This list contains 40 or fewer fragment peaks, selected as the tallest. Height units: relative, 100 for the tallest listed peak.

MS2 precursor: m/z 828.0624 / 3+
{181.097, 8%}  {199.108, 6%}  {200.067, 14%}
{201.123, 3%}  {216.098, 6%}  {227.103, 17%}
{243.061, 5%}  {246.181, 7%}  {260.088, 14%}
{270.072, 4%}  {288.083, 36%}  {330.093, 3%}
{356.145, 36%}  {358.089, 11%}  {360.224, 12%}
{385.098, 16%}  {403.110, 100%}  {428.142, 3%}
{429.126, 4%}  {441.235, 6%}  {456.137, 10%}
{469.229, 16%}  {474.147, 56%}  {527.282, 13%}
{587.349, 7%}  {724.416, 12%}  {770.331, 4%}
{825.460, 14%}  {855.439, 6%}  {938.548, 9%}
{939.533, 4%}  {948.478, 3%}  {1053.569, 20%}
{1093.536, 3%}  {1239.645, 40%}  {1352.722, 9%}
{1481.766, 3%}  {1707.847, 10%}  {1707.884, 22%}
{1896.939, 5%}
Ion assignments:
246.181: y2 +VK
360.224: y3 +N
587.349: y5 +NI
724.416: y6 +H
825.460: y7 +T
938.548: y8 +L
1053.569: y9 +D
527.282: y9 2+
1239.645: y10 +W
1352.722: y11 +I
1481.766: y12 +E
1707.884: y14 +PE
948.478: y16 2+ +ST
288.083: b2 +[Carbamidomethyl]-DD
403.110: b3 +D
474.147: b4 +A
270.072: b2-H2O
385.098: b3-H2O
456.137: b4-H2O
260.088: a2
181.097: internal TP-H2O
199.108: internal TP
201.123: internal IS
227.103: internal PE
356.145: internal PEE
469.229: internal PEEI
770.331: internal PEEIWD
Candidates:
#1 [Carbamidomethyl]-DDDAISTPEEIWDLTHNINVK, probability 0.70
#2 none of these, probability 0.30

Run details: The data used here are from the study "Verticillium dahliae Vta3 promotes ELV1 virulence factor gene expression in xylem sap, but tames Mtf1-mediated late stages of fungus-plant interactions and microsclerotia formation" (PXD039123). The material is from Verticillium dahliae JR2. Sample details: strain: JR2; material: mycelium; medium: potato dextrose medium; time: 5 days growth; extract: GFP-Trap pull-down eluate. Digested with trypsin. The experiment used Q Exactive HF as its mass spectrometer. Fragments with a clear isotope pattern were recalculated as singly charged ions.